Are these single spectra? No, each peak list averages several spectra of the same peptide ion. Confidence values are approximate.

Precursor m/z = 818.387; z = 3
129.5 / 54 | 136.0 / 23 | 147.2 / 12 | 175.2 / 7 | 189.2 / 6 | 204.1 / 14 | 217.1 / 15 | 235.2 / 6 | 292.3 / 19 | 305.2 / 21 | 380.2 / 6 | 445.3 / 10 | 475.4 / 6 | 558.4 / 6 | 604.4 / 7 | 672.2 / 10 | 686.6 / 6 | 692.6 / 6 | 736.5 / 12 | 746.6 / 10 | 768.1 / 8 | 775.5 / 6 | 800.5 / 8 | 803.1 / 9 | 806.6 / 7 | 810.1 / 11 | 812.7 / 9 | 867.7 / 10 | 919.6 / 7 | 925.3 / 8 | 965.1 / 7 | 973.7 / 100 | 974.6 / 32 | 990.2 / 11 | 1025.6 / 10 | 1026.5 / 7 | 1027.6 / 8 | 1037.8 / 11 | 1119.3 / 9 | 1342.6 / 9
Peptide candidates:
1) SEYKPDEIRWDDISDEAVTGK: 99%
Modified residues: none; Calculated monoisotopic mass: 2452.1394 Da; Bond coverage: 12 of 20; Stretches of unproven order: S1-E2, P5-E7, I8-D12, S14-D15
Annotated peaks:
147.2,y1
204.1,y2
305.2,y3
475.4,y5
604.4,y6
806.6,y8
919.6,y9
803.1,y14(2+)
973.7,y17(2+)
1037.8,y18(2+)
1119.3,y19(2+)
217.1,b2
380.2,b3
768.1,b12(2+)
990.2,b16(2+)
1025.6,b17(2+)
189.2,a2
746.6,y13(2+) or y19(3+)
867.7,y15(2+) or b14(2+)
925.3,y16(2+) or b15(2+)
812.7,p-H2O(3+)
136.0,Y immonium

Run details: Species: Zea mays. The fragments were produced by HCD. Fragment tolerance: 0.5 m/z.